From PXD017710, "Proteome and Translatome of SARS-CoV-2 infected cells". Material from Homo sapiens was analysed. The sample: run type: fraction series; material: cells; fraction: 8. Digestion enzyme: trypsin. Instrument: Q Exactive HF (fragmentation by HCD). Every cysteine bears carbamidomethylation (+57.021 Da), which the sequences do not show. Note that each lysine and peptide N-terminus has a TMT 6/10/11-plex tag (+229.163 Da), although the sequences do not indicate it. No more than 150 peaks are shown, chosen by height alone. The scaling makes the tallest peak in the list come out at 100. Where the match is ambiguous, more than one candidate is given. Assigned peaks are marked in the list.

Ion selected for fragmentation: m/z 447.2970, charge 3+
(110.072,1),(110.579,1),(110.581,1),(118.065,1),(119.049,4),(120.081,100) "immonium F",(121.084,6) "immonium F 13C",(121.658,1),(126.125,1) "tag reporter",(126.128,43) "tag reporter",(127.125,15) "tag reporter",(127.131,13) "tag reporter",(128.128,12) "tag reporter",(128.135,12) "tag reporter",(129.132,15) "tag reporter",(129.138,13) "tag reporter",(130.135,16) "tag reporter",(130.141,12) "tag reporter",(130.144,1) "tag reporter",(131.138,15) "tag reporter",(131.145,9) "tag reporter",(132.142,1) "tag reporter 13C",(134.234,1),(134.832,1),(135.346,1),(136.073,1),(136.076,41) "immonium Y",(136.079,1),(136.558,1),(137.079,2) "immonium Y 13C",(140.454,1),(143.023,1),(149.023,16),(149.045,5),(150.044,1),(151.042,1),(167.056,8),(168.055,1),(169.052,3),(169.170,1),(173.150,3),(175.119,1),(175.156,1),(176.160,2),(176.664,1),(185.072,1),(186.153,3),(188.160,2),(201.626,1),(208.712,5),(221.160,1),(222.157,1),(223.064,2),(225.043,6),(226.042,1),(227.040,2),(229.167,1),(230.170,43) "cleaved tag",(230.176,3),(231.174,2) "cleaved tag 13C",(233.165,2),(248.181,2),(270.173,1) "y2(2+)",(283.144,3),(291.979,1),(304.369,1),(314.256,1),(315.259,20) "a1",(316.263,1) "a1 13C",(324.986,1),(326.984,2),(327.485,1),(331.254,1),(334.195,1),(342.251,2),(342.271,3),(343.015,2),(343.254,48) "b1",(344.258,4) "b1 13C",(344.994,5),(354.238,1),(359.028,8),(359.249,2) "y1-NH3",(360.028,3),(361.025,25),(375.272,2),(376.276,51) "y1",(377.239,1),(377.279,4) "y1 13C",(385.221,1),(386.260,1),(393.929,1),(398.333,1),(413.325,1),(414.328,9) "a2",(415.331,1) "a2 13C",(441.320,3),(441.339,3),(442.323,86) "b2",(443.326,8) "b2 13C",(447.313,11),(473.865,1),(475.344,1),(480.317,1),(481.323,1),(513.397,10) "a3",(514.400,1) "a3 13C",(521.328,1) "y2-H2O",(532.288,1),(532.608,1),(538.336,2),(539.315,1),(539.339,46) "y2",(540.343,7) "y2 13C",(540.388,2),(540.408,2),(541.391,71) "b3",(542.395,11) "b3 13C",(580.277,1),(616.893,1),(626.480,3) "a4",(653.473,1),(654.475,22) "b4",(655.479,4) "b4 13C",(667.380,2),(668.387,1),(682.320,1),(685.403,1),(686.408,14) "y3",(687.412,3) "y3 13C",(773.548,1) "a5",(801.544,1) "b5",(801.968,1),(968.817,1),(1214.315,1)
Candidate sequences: {"IVVLFYK": "almost certain, 99%"}
Monoisotopic mass: 1338.8681 Da
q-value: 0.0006
Neutral mass: 1338.869 Da
Residues the ladder does not order: none